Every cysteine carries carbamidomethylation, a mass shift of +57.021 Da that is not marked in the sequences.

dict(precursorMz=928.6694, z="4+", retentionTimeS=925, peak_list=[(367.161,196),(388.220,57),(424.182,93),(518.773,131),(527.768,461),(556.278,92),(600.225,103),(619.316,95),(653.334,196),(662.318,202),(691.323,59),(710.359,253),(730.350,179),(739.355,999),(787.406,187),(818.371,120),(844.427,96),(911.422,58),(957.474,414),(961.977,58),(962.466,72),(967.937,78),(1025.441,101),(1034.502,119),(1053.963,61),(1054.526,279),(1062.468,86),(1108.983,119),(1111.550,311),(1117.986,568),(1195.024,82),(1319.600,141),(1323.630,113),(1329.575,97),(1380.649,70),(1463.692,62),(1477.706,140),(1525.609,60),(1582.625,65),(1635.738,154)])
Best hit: no reliable match
Precursor neutral mass: 3710.648 Da

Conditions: Sample organism: Homo sapiens. Digestion of the proteins employed trypsin. Measurements were performed with Q Exactive as the instrument.